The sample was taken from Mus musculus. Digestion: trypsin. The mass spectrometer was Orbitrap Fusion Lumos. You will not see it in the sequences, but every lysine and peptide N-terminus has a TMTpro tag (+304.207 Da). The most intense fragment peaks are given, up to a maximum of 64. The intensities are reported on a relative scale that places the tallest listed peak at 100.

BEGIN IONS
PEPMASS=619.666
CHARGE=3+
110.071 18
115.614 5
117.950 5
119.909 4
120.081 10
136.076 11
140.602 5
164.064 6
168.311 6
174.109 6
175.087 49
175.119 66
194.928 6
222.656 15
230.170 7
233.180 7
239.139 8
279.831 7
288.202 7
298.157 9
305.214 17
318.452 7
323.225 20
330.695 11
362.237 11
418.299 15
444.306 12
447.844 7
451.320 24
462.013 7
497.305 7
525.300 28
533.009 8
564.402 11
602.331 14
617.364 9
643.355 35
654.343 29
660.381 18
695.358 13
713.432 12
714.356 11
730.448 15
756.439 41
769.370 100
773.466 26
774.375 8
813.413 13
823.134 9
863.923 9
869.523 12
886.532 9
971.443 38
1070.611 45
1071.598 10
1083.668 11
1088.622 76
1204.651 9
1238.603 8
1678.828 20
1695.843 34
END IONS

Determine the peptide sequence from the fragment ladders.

The precursor appears at m/z 619.666 with charge 3+; its neutral mass is 1855.976 Da.

y ladder (C-terminus first), start = water + proton (19.018):
y1 175.119: +156.101 = R
y3 444.306: +269.187 = a gap (could be L/I + R, in either order)
y5 660.381: +216.075 = a gap (could be C + L/I, or D + T, or E + S, in either order)
y6 773.466: +113.085 = L/I
y ion 1088.622: +315.156 = an unresolved gap
MH+ - last y ion: 768.36 = an unresolved gap

b ladder as read from the N-terminus, with a proton (1.007) as the base:
b1 362.237: +361.230 = G with the terminal +304.21
b2 525.300: +163.063 = Y
b3 654.343: +129.043 = E
b4 769.370: +115.027 = D
b ion 971.443: +202.073 = a gap (could be A + M, or C + V, or D + S, in either order)

Joining the ladders at b 971.443 and y 773.466: 113.08 = L/I

Sequence with mass gaps: GYED[gap 202.073]LL[gap 216.075][gap 269.187]R. Any L could be I.

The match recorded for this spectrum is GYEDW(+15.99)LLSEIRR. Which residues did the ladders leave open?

202.073: W(+15.99), 202.074 by calculation
216.075: SE, 216.075 by calculation
269.187: IR, 269.185 by calculation
Whole peptide: calculated 1855.975 Da, measured 1855.976.

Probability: 0.90
Labelled peaks: 175.119 y1 +R, 444.306 y3 +IR, 222.656 y3 2+, 660.381 y5 +SE, 330.695 y5 2+, 773.466 y6 +L, 1088.622 y8 +W(+15.99)L, 602.331 y9 2+ +D, 362.237 b1 +G, 525.300 b2 +Y, 654.343 b3 +E, 769.370 b4 +D, 971.443 b5 +W(+15.99), 643.355 y5-NH3, 756.439 y6-NH3, 869.523 y7-NH3, 1070.611 y8-H2O, 1071.598 y8-NH3, 497.305 a2, 136.076 imm. Y, 305.214 tag ion